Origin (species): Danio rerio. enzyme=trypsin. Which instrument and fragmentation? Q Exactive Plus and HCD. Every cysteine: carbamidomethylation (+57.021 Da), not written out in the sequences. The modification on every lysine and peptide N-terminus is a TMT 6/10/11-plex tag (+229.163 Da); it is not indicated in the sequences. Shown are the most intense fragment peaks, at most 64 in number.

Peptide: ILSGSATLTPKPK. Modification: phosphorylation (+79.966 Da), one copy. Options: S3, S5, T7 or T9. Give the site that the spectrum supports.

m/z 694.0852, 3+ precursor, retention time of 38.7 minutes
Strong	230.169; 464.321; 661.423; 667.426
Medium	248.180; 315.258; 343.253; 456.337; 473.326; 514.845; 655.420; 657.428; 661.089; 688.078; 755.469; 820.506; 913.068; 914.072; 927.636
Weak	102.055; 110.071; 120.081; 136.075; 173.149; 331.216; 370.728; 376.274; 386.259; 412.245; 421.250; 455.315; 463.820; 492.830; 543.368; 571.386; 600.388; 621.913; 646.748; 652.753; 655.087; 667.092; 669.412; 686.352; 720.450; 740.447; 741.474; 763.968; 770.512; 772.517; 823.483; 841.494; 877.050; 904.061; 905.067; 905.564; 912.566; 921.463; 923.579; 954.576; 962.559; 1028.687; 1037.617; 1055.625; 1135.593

The signal assigned to b_3 at 543.368 and b_4 at 600.388 is compatible with S5 and not with S3. Evidence: y_7++ at 621.913 and y_8++ at 657.428. Fits S5. Does not fit T7. The ions y_5++ at 514.845, y_8++ at 657.428 and y_5 at 1028.687 fit S5 and not T9. Answer: S5 (ILSGS[Phospho]ATLTPKPK).

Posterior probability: 99%
Labelled peaks:
230.169,whole tag
315.258,a_1
343.253,b_1
376.274,y_1
455.315,y_2-H2O
456.337,b_2
464.321,y_4++
473.326,y_2
514.845,y_5++
543.368,b_3
571.386,y_6++
600.388,b_4
621.913,y_7++
657.428,y_8++
661.423,parent-H3PO4+++
669.412,b_5-H3PO4
688.078,parent-H2O+++
720.450,y_10-H3PO4++
740.447,b_6-H3PO4
755.469,b_11-H3PO4++
763.968,y_11-H3PO4++
820.506,y_12-H3PO4++
841.494,b_7-H3PO4
921.463,b_7-H2O
927.636,y_4
954.576,b_8-H3PO4
1028.687,y_5
1055.625,b_9-H3PO4
1135.593,b_9-H2O